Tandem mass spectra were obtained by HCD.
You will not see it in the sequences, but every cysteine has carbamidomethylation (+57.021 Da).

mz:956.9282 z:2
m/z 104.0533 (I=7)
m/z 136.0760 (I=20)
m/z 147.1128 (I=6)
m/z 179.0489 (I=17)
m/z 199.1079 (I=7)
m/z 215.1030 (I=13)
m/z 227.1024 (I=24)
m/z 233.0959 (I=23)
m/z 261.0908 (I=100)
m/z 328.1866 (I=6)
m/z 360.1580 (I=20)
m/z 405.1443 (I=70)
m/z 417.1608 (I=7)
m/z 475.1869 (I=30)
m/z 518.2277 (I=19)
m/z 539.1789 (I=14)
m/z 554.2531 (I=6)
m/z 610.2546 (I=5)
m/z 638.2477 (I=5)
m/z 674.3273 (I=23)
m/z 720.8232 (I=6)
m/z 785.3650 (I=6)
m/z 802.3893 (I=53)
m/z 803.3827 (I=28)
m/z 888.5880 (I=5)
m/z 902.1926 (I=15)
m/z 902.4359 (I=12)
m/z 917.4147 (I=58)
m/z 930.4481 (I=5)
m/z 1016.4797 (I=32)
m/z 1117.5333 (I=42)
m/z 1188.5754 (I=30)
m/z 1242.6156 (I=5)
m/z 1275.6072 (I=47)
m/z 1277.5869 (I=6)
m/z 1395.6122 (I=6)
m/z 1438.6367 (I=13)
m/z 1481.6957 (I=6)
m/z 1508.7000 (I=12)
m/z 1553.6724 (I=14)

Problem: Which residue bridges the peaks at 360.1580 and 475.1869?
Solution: Taking the difference yields 115.0289, in agreement with aspartate (D), residue mass 115.0269.

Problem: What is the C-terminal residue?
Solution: Cysteine, written C.

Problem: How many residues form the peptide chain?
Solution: Residue count: 16.

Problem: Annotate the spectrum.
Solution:
179.05,y_1
405.14,y_3
518.23,y_4
674.33,y_5
802.39,y_6
917.41,y_7
1016.48,y_8
1117.53,y_9
1188.58,y_10
1275.61,y_11
1553.67,y_13
261.09,b_2
360.16,b_3
475.19,b_4
638.25,b_5
1395.61,b_12
1508.70,b_13
803.38,b_14 2+
785.37,y_6-NH3
233.10,a_2
610.25,a_5
199.11,PE-CO internal
215.10,VD internal
227.10,PE internal
104.05,M immonium
136.08,Y immonium

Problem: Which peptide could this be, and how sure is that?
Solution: MEVDYSATVDQRLPEC, probability 99%

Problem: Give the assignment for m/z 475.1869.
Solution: For m/z 475.1869, the assignment is b_4: the first 4 residues (MEVD), charge 1+.

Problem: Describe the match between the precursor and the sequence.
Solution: Expected m/z 956.9244; deviation +4.0 ppm.

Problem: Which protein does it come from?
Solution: 26S proteasome non-ATPase regulatory subunit 12 (PSMD12, O00232), residues 16 to 31.

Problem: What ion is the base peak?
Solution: The peak at m/z 261.0908 is assigned to b_2, which represents the first 2 residues (ME), charge 1+.